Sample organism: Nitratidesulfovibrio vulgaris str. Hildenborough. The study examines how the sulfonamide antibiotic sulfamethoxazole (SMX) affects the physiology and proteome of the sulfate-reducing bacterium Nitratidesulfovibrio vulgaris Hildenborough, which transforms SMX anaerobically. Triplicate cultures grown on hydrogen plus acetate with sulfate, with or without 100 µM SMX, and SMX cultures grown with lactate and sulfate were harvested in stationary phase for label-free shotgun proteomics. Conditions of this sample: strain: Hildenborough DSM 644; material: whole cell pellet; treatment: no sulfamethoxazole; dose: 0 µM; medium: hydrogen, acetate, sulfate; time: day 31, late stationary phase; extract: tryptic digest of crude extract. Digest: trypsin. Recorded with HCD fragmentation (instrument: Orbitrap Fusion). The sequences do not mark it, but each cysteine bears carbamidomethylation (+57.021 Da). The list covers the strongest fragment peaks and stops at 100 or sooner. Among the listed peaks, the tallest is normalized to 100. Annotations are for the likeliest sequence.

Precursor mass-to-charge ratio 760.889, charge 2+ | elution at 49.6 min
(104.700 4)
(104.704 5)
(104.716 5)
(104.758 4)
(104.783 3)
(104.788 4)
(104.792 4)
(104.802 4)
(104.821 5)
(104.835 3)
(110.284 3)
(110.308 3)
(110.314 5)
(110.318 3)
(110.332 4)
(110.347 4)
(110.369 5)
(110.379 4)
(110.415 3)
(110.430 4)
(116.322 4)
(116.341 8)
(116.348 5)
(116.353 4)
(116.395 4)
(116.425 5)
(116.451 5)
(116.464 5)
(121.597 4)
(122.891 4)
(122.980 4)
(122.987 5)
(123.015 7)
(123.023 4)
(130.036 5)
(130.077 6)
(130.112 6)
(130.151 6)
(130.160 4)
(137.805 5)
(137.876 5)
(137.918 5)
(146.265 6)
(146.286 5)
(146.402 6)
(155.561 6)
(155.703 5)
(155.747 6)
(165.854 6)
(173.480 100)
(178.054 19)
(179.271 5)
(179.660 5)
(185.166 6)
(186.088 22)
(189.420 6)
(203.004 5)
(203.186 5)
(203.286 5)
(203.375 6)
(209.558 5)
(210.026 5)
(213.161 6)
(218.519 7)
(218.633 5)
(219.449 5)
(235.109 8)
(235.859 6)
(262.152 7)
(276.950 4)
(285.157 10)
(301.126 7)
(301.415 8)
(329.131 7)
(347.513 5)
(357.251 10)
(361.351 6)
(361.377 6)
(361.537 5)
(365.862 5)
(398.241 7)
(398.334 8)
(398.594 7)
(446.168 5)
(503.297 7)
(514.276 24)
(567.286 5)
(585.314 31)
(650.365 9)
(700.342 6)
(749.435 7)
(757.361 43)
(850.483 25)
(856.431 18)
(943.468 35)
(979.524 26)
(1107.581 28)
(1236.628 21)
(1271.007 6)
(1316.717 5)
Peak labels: 262.152 (y2), 503.297 (y4), 650.365 (y5), 749.435 (y6), 850.483 (y7), 979.524 (y8), 1107.581 (y9), 1236.628 (y10), 186.088 (b2), 285.157 (b3)
Assignment: GQVEQETVFLQSR [99%]
Modifications: none
Molecular formula: C65H105N19O23
Calculated mass: 1519.7631 Da
Intensity explained: 19%
Precursor neutral mass: 1519.763 Da
Residues the ladder does not order: G1-Q2, L10-Q11, S12-R13